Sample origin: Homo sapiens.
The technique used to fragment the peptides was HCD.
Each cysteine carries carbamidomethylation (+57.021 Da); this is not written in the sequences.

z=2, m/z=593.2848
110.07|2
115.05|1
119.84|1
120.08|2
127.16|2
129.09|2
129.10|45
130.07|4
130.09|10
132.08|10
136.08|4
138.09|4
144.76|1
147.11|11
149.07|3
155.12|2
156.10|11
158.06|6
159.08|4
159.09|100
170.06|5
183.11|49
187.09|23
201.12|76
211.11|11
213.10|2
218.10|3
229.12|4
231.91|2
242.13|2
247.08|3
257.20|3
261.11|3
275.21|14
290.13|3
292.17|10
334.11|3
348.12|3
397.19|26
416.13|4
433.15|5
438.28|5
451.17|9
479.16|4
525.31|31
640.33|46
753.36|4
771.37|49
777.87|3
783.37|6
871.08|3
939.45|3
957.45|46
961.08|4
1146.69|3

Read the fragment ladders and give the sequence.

Neutral mass 1184.555 Da (precursor m/z 593.2848, 2+).

y ladder from the C-terminus, baseline water + proton = 19.018:
y1 147.11: +128.09 = K
y2 275.21: +128.10 = K
y3 438.28: +163.07 = Y
y4 525.31: +87.03 = S
y5 640.33: +115.02 = D
y6 771.37: +131.04 = M
y7 957.45: +186.08 = W
Final y -> MH+: 228.11 = a mass that would fit D + L/I, or E + V, or M + P

Partial sequence: <228.11>WMDSYKK.

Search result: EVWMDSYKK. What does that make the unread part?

228.11 = EV (calculated 228.111)
Its calculated mass is 1184.554 Da, and the precursor gives 1184.555.

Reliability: 99%
Fragment ions: [(147.11, "y1"), (275.21, "y2"), (438.28, "y3"), (525.31, "y4"), (640.33, "y5"), (771.37, "y6"), (957.45, "y7"), (229.12, "b2"), (129.10, "y1-H2O"), (130.09, "y1-NH3"), (257.20, "y2-H2O"), (753.36, "y6-H2O"), (939.45, "y7-H2O"), (211.11, "b2-H2O"), (397.19, "b3-H2O"), (201.12, "a2"), (247.08, "int MD"), (292.17, "int YK"), (334.11, "int MDS"), (433.15, "int WMD"), (136.08, "Imm-Y"), (159.09, "Imm-W")]